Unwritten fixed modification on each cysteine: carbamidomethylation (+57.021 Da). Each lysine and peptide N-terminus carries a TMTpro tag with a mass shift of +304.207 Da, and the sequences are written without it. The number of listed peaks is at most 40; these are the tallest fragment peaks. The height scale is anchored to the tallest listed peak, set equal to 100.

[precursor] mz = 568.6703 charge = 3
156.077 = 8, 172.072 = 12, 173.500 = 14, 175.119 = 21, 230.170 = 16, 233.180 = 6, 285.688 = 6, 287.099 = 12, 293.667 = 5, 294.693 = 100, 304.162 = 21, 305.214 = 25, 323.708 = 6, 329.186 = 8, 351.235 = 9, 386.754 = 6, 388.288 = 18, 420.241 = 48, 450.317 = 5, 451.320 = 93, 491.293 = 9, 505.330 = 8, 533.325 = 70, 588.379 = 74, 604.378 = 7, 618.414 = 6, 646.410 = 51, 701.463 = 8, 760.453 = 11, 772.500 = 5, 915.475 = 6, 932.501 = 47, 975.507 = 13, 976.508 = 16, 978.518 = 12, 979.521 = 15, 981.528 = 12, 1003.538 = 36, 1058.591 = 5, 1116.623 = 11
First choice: DIINGDAIHK - very high
Chemical formula: C63[13C]14H128N16[15N]4O22
Monoisotopic mass: 1702.9863 Da
Error: +1.6 ppm
Matched intensity: 75%
Backbone bonds with an ion: 8 of 9
From protein: Protein SCAI (Scai, A0A8I6GB80)
Position in protein: 397-406
Organism: Rattus norvegicus
Measured neutral mass: 1702.989 Da
Residues the ladder does not order: G5-D6
Fragment ions: 451.320 is y1 +K, 588.379 is y2 +H, 294.693 is y2²⁺, 701.463 is y3 +I, 351.235 is y3²⁺, 772.500 is y4 +A, 386.754 is y4²⁺, 1058.591 is y7 +NGD, 420.241 is b1 +D, 533.325 is b2 +I, 646.410 is b3 +I, 760.453 is b4 +N, 932.501 is b6 +GD, 1003.538 is b7 +A, 1116.623 is b8 +I, 915.475 is b6-NH3, 505.330 is a2, 618.414 is a3, 172.072 is int(NG), 287.099 is int(NGD), 305.214 is tag ion

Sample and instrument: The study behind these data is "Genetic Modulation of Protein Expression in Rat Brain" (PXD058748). Sample species: Rattus norvegicus. Sample conditions: material: whole brain. The enzyme used for digestion was trypsin. Measured on Orbitrap Fusion (HCD).